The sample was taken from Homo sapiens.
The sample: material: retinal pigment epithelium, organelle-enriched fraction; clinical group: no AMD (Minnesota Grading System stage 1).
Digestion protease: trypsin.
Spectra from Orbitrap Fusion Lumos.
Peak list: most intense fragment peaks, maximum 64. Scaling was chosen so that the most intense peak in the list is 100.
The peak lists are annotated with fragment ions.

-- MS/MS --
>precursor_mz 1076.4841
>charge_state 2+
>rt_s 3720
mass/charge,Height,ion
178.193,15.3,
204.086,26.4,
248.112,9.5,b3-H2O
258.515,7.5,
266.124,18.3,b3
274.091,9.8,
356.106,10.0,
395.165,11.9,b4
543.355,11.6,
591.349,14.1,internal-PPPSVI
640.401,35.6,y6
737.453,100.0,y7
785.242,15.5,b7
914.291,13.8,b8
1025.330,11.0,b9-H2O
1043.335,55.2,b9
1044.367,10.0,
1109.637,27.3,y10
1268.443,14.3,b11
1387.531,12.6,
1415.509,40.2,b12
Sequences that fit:
1) GAHEDC[+57.0215]DEEPQFPPPSVIK (prob. 99%)
Modifications: carbamidomethylation on C6 | Molecular formula: C93H138N24O33S | Precursor error: -2.0 ppm | Explained intensity: 78% | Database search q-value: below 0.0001 | Taxon: Homo sapiens | Neutral mass: 2150.954 Da | Order taken from the database: G1-H3, D5-D7, P10-Q11, P14-K19